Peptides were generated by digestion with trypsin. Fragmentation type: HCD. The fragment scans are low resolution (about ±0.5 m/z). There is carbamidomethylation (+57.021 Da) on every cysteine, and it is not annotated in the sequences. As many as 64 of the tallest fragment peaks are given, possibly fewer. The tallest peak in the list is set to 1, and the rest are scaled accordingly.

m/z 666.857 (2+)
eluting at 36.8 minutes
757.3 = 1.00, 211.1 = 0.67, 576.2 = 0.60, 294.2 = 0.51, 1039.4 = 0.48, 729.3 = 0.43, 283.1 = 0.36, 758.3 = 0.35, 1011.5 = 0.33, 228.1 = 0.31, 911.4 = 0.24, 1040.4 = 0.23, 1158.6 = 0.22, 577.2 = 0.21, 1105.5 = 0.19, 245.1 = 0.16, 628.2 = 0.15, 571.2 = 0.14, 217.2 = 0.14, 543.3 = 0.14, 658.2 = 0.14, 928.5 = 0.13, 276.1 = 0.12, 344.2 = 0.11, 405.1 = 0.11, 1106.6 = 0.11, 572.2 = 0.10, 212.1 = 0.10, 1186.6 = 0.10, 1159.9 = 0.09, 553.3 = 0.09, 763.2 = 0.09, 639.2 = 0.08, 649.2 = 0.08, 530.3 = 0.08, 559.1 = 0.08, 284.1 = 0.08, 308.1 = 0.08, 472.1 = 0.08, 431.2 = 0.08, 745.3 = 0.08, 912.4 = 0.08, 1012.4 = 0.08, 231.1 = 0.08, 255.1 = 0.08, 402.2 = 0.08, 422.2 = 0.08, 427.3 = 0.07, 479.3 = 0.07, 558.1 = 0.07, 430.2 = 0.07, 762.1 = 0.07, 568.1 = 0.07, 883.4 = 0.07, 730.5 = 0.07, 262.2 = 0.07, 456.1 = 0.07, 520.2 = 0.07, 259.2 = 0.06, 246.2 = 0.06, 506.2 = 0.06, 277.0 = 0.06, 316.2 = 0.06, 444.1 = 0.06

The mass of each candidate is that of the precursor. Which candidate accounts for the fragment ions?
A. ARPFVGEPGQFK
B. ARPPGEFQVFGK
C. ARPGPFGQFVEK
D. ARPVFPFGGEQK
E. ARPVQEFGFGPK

Choice A (ARPFVGEPGQFK). Count the b and y ions that match: 19 for A, 10 for B, 7 for C, 7 for D and 4 for E.

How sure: 99%
Labelled peaks: 211.1 = b2-NH3; 228.1 = b2; 276.1 = y2-H2O; 294.2 = y2; 308.1 = b3-NH3; 344.2 = y6-H2O++; 405.1 = y3-NH3; 422.2 = y3; 431.2 = y8++; 444.1 = a4; 472.1 = b4; 479.3 = y4; 543.3 = a5; 553.3 = b5-H2O or y10++; 558.1 = y5-H2O; 559.1 = y5-NH3; 571.2 = b5; 576.2 = y5; 577.2 = y5 iso1; 628.2 = b6; 745.3 = y7-NH3; 757.3 = b7; 758.3 = b7 iso1; 762.1 = y7; 883.4 = a9; 911.4 = b9; 912.4 = b9 iso1; 1039.4 = b10; 1040.4 = b10 iso1; 1105.5 = y10; 1106.6 = y10 iso1; 1186.6 = b11